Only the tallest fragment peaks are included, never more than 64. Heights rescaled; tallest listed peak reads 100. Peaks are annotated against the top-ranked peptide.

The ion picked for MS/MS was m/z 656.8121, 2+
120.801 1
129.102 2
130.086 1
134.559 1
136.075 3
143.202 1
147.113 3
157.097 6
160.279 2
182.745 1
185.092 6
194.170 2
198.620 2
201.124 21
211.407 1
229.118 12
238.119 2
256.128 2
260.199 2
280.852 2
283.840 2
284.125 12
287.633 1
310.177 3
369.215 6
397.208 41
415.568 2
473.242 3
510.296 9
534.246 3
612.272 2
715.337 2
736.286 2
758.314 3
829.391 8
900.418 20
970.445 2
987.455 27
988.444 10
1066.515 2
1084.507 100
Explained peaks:
| m/z | ion |
|---|---|
| 147.113 | y1 |
| 310.177 | y2 |
| 473.242 | y3 |
| 715.337 | y5 |
| 829.391 | y6 |
| 900.418 | y7 |
| 987.455 | y8 |
| 1084.507 | y9 |
| 229.118 | b2 |
| 129.102 | y1-H2O |
| 130.086 | y1-NH3 |
| 534.246 | y9-NH3^2 |
| 201.124 | a2 |
| 157.097 | internal-PS-CO |
| 185.092 | internal-PS |
| 238.119 | internal-PSA-H2O |
| 256.128 | internal-PSA |
| 612.272 | internal-PSANNQ |
| 136.075 | imm(Y) |
Proposed peptides:
* VEPSANNQYYK | near certain
Modifications: none; Theoretical neutral mass: 1311.6095 Da; Mass error: +0.1 ppm; Observed mass: 1311.610 Da; Order not fixed by the main ion series: V1-E2, N7-Q8

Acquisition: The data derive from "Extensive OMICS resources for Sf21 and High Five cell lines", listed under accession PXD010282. The study's record names Spodoptera frugiperda and Trichoplusia ni. Sample details: strain: High Five; material: cells; extract: tryptic peptides, high pH reversed-phase prefractionated; method: MaxQuant Andromeda peak list, HCD FTMS. For digestion, trypsin was used. Note that fragments of known charge are reported as if singly charged.